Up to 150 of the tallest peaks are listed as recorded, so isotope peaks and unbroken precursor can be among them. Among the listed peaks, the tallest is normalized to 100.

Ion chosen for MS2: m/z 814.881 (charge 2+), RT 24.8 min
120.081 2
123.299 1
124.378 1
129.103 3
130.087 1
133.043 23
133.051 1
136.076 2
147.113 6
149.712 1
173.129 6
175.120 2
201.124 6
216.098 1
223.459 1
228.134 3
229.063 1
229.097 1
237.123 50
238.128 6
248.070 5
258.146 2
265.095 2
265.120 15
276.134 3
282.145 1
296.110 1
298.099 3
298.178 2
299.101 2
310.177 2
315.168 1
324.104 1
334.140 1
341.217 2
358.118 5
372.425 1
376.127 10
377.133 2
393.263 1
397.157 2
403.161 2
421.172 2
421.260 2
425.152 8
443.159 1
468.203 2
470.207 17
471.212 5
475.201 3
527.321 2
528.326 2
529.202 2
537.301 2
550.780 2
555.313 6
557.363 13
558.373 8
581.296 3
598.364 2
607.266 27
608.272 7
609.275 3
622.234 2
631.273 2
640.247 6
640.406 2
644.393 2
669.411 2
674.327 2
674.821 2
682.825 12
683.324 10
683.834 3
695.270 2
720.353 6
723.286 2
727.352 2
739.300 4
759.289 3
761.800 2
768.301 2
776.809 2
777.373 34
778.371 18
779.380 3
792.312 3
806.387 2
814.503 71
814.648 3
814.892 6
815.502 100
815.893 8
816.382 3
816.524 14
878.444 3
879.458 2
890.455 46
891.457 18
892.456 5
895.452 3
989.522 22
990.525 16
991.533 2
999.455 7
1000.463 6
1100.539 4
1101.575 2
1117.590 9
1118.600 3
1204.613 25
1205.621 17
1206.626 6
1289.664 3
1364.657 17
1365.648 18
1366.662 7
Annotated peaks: 147.113 y1+; 310.177 y2+; 470.207 y3+; 607.266 y4+; 720.353 y5+; 777.373 y6+; 890.455 y7+; 989.522 y8+; 1117.590 y9+; 1204.613 y10+; 1364.657 y11+; 682.825 y11++; 265.120 b2+; 425.152 b3+; 640.247 b5+; 739.300 b6+; 129.103 y1-H2O+; 130.087 y1-NH3+; 1100.539 y9-NH3+; 550.780 y9-NH3++; 674.327 y11-NH3++; 622.234 b5-H2O+; 237.123 a2+; 397.157 a3+; 216.098 internal-SQ; 228.134 internal-QV; 248.070 internal-C(cam)S; 296.110 internal-YC(cam)-CO; 298.099 internal-HC(cam); 315.168 internal-SQV; 324.104 internal-YC(cam); 341.217 internal-QVL; 358.118 internal-C(cam)SQ-H2O; 376.127 internal-C(cam)SQ; 421.260 internal-LGLH; 468.203 internal-GLHC(cam); 475.201 internal-C(cam)SQV; 133.043 Imm-C(cam); 136.076 Imm-Y; 238.128 a2+ isotope; 377.133 internal-C(cam)SQ isotope; 471.212 y3+ isotope; 608.272 y4+ isotope; 609.275 y4+ 2nd isotope; 683.324 y11++ isotope; 778.371 y6+ isotope; 779.380 y6+ 2nd isotope; 891.457 y7+ isotope; 892.456 y7+ 2nd isotope; 990.525 y8+ isotope; 991.533 y8+ 2nd isotope; 1118.600 y9+ isotope; 1205.621 y10+ isotope; 1206.626 y10+ 2nd isotope
Candidates, best first:
  TYC(cam)SQVLGLHC(cam)YK [0.99]
Modified residues: carbamidomethylation on C3 and carbamidomethylation on C11 | Formula: C71H109N19O21S2 | Backbone bonds with an ion: 11 of 12 | Protein: E3 ubiquitin/ISG15 ligase TRIM25 (TRIM25, Q14258) | Taxon: Homo sapiens | Measured neutral mass: 1627.747 Da

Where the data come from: Sample species: Homo sapiens. Recorded for this sample: run type: fraction series; strain: Hep3B; material: cells; health: hepatocellular carcinoma; method: Q Exactive, data-dependent LC-MS/MS; fraction: fraction 8. Ion dissociation was performed by HCD.